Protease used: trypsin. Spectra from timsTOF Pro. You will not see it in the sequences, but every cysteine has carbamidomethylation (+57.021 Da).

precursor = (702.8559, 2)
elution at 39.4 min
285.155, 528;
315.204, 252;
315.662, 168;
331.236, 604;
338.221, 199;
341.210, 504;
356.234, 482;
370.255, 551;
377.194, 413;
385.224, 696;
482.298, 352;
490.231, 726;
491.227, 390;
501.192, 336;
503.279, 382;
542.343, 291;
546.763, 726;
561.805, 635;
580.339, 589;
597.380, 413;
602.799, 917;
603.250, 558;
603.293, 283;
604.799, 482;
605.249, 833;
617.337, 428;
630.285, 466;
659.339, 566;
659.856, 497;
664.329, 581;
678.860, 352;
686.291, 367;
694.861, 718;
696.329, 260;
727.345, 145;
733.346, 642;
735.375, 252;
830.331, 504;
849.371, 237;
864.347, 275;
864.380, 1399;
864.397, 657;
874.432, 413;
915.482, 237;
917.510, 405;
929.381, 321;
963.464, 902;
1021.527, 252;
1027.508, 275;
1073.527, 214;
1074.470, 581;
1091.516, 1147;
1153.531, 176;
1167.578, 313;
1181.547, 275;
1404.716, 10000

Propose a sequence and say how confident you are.
  SLLQVMKDNNDK 90%

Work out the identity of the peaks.
y7 864.380, y9 1091.516, y10 2+ 602.799, y8 963.464, y5 605.249, y4 490.231, y6 733.346, y9-NH3 1074.470, y11 2+ 659.339, b8 915.482

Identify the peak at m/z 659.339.
The peak at m/z 659.339 is the ion y11 2+, which here means the last 11 residues (LLQVMKDNNDK), charge 2+.

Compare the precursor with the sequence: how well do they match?
The calculated m/z comes out at 702.8612, for an error of -7.6 ppm.

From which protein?
DUF2723 domain-containing protein (SAMN05444388_101302, A0A1M6RAS5), residues 1057 to 1068.

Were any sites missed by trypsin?
1 missed, following K7.